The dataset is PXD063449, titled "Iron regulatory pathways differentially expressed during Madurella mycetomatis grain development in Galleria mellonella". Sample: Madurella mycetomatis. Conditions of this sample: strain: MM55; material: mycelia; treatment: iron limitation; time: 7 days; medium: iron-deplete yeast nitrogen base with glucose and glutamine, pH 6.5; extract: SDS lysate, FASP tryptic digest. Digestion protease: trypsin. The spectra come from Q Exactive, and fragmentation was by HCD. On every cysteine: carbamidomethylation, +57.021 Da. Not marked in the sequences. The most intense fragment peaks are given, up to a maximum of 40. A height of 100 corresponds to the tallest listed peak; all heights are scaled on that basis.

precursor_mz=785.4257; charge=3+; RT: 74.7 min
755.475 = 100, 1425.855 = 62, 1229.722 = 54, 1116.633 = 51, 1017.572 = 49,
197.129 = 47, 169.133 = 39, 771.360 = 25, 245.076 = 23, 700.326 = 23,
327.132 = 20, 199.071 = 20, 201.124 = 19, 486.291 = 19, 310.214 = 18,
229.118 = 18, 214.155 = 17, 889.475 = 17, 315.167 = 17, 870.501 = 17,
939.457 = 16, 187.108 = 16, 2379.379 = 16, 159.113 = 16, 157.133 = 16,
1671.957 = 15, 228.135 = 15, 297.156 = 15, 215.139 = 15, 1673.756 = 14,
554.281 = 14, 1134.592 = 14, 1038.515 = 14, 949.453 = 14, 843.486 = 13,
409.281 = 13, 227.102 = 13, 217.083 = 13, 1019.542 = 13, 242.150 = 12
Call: GAESVQIDEPVLVFDLRPEIK (fairly high, 90%)
Elemental formula: C106H172N26O34
Bond coverage: 7 of 20
Protein's organism: Madurella mycetomatis
Precursor neutral mass: 2353.255 Da
Specificity: one end was not made by the enzyme
Residues the ladder does not order: G1-E9, P10-V11, L16-R17, P18-K21
What each peak is: int SVQ-H2O (297.156), int PVL (310.214), int SVQ (315.167), b4-H2O (327.132), int PVLV (409.281), y4 (486.291), y6 (755.475), y7 (870.501), y8 (1017.572), y9 (1116.633), y10 (1229.722), y12 (1425.855)